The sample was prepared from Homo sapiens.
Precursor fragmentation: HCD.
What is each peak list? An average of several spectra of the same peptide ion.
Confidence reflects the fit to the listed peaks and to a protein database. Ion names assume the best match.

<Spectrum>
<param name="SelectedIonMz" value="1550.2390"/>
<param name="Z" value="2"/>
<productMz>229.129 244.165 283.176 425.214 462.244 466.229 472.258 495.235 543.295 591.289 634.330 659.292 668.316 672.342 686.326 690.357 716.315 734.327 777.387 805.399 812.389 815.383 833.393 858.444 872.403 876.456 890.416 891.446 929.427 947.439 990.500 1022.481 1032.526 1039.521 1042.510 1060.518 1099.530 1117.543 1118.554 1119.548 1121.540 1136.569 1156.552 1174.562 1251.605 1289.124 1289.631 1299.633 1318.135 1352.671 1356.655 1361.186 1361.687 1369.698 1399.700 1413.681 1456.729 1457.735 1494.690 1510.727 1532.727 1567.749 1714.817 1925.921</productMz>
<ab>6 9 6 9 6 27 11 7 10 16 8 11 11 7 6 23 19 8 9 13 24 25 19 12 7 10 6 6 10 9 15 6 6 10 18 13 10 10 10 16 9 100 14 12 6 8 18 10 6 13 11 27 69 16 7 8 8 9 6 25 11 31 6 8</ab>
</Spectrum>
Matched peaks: 812.389 -> y7, 1039.521 -> y10 +GGI, 1136.569 -> y11 +P, 1299.633 -> y12 +Y, 1356.655 -> y13 +G, 1413.681 -> y14 +G, 1510.727 -> y15 +P, 1567.749 -> y16 +G, 1714.817 -> y17 +F, 1925.921 -> y20 +PGG, 1289.124 -> y29(2+), 734.327 -> b9, 833.393 -> b10 +V, 890.416 -> b11 +G, 947.439 -> b12 +G, 1060.518 -> b13 +L, 1117.543 -> b14 +G, 1174.562 -> b15 +G, 1532.727 -> b19, 1022.481 -> y10-17, 1118.554 -> y11-18, 1119.548 -> y11-17, 659.292 -> b8-18, 716.315 -> b9-18, 815.383 -> b10-18, 872.403 -> b11-18, 929.427 -> b12-18, 1042.510 -> b13-18, 1099.530 -> b14-18, 1156.552 -> b15-18, 1318.135 -> b31-18(2+), 805.399 -> a10, 1032.526 -> a13, 425.214 -> int PGGVGG, 462.244 -> int PGGIH, 591.289 -> int PGGIHE, 1289.631 -> y29(2+) isotope
Peptide call: FGGFGGPGGVGGLGGPGGFGPGGYPGGIHEVSVNQ - 0.99
PTMs: none
Matched intensity: 61%
Cleavages seen: 17 of 34